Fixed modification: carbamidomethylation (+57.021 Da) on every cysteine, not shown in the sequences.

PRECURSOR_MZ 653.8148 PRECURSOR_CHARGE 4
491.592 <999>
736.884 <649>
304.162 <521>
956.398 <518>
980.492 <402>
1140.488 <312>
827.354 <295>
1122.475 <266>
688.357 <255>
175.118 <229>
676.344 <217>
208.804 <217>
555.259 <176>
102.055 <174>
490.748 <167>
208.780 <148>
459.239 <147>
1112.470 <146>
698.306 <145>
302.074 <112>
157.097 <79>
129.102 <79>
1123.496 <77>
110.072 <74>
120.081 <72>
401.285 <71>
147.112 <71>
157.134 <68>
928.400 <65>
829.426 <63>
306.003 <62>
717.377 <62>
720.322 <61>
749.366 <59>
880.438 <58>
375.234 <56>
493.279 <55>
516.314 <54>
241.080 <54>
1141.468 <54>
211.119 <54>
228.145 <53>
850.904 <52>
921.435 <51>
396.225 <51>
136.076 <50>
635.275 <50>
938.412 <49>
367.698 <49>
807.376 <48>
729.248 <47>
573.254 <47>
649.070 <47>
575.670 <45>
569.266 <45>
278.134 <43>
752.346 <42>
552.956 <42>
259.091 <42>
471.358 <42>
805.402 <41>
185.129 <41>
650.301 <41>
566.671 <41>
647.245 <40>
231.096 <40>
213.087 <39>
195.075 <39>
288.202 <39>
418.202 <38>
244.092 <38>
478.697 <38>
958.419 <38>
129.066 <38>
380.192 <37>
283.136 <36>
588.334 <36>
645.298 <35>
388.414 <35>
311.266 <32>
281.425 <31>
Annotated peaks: 102.055 is immonium E | 110.072 is immonium H | 157.134 is internal AI-CO | 175.118 is y1 | 185.129 is internal AI | 211.119 is b2-NH3 | 228.145 is b2 | 231.096 is internal EE-CO | 241.080 is internal EE-H2O | 244.092 is internal NE | 259.091 is internal EE | 278.134 is y4²⁺ | 304.162 is y2 | 380.192 is internal PPQG | 396.225 is internal PQGL | 418.202 is y3 | 459.239 is y13³⁺ | 478.697 is b8²⁺ | 490.748 is y9²⁺ | 491.592 is y14³⁺ | 493.279 is internal PPQGL | 552.956 is y16³⁺ | 555.259 is y4 | 569.266 is b5 | 688.357 is y13²⁺ | 698.306 is b6 | 736.884 is y14²⁺ | 827.354 is b7 | 928.400 is a8 | 956.398 is b8 | 980.492 is y9 | 1122.475 is b10-H2O | 1140.488 is b10
Suggested sequence: ARPEDEEEPSPPQGLPGSAIHNER
Est. probability: 0.99
Mods: none
Elemental formula: C109H170N34O41
Monoisotopic mass: 2611.2263 Da
Explained intensity: 67%
Cleavages seen: 12 of 23
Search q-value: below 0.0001
From protein: TOM1-like protein 5 (TOL5, Q9FFQ0)
Neutral mass: 2611.230 Da
Order not shown by the fragments: A1-R2, P3-D5, P9-S10, P12-L15, P16-I20

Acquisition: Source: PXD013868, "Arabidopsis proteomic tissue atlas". This one is from Arabidopsis thaliana. Conditions of this sample: strain: Columbia-0; genotype: wild type. The digesting enzyme was trypsin. Which instrument and fragmentation? Q Exactive HF and HCD.